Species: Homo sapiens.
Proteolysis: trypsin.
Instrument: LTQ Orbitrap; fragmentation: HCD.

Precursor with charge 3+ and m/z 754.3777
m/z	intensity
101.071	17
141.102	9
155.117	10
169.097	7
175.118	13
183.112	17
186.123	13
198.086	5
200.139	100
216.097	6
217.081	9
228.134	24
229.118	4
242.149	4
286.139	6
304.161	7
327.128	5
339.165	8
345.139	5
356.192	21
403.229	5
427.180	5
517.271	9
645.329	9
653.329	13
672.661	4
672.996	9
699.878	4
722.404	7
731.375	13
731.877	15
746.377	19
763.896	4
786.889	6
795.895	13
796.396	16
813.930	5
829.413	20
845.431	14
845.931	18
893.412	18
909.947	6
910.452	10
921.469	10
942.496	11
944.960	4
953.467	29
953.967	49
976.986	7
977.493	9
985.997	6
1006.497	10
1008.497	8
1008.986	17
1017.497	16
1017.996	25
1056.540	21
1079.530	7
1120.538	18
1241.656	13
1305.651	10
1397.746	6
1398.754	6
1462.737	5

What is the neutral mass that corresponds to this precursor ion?
2260.111 Da, the result of (m/z minus 1.00728) times 3.

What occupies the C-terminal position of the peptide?
Arginine, i.e. R.

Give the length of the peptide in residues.
Number of residues: 19.

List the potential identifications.
  NLQSEVEGVK[+57.0215]NIM[+15.9949]TQNVER	90%

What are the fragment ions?
mz,ion
101.071,imm Q
175.118,y1
198.086,int(QS-18)
200.139,a2
216.097,int(QS)
217.081,int(SE)
228.134,b2
229.118,int(EV)
242.149,int(LQ)
286.139,int(VEG)
304.161,y2
327.128,int(QSE-18)
339.165,b3-17
345.139,int(QSE)
356.192,b3
403.229,y3
517.271,y4
645.329,y5
653.329,y10^2
731.375,y12^2
731.877,y12^2 isotope
746.377,y6
763.896,y13-64^2
786.889,y13-18^2
795.895,y13^2
796.396,y13^2 isotope
829.413,y7-64
845.431,y14^2
845.931,y14^2 isotope
893.412,y7
909.947,y15^2
910.452,y15^2 isotope
921.469,y16-64^2
942.496,y8-64
944.960,y16-17^2
953.467,y16^2
953.967,y16^2 isotope
1006.497,y8
1008.497,y17-18^2
1008.986,y17-17^2
1017.497,y17^2
1017.996,y17^2 isotope
1056.540,y9-64
1120.538,y9
1241.656,y10-64
1305.651,y10
1397.746,y12-64
1398.754,y12-64 isotope

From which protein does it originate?
Vesicle-associated membrane protein 8 (VAMP8, Q9BV40), residues 15 to 33.